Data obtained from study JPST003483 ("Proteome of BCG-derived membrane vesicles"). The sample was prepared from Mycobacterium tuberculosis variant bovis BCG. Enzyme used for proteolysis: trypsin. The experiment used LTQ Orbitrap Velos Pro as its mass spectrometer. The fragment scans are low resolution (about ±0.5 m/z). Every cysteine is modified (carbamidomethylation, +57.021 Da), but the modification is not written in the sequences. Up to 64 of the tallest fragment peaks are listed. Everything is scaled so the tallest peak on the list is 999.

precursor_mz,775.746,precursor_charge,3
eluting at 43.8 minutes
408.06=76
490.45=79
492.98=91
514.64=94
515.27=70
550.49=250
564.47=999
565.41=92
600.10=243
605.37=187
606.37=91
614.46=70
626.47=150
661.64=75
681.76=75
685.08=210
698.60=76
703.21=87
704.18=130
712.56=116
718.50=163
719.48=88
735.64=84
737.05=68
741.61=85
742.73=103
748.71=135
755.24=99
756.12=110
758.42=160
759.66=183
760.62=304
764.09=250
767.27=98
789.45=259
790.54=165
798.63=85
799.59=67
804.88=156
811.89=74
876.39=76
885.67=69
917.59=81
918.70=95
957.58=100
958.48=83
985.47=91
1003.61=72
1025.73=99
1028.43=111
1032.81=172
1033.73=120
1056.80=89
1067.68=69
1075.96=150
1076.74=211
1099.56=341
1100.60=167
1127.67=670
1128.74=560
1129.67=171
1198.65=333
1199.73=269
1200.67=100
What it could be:
* VDPTNVM(+15.99)ALAAVPLQALDDLSR, 99%
Modifications: oxidation on M7
Monoisotopic mass: 2324.2046 Da
Matched intensity: 55%
Bond coverage: 11 of 21
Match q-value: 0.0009
Taxon: Mycobacterium tuberculosis
Order not shown by the fragments: V1-V6, M7-A8, P13-L14, D19-L20, S21-R22
Labelled peaks:
m/z 490.45: y4
m/z 605.37: y5
m/z 718.50: y6
m/z 789.45: y7
m/z 917.59: y8
m/z 1127.67: y10
m/z 564.47: y10^2
m/z 685.08: y13^2
m/z 741.61: y14^2
m/z 626.47: b6
m/z 1099.56: b11
m/z 550.49: b11^2
m/z 1198.65: b12
m/z 600.10: b12^2
m/z 918.70: b18^2
m/z 1032.81: b20^2
m/z 606.37: y5+i
m/z 719.48: y6+i
m/z 790.54: y7+i
m/z 1100.60: b11+i
m/z 1128.74: y10+i
m/z 1199.73: b12+i